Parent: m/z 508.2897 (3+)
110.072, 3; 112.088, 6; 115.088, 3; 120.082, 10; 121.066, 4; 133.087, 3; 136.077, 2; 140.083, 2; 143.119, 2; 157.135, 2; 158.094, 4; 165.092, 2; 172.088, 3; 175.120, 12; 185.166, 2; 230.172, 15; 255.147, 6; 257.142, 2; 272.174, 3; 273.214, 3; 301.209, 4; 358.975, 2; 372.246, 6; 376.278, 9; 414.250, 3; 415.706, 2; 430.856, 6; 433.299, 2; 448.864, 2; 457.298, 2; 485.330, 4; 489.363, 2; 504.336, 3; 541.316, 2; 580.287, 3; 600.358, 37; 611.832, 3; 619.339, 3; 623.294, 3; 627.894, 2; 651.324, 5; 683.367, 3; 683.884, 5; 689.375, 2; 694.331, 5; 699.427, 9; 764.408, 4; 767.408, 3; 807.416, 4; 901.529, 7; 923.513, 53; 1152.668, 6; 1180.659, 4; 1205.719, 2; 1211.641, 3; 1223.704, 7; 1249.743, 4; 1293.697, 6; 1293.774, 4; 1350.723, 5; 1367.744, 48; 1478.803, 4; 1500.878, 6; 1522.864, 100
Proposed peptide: no peptide assigned
Precursor neutral mass: 1521.847 Da

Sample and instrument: The sample was taken from Cupriavidus necator H16. Sample conditions: strain: H16; material: cells. Digested with trypsin. Instrument: Q Exactive. Processing: isotope clusters collapsed and converted to charge 1; other peaks left as measured.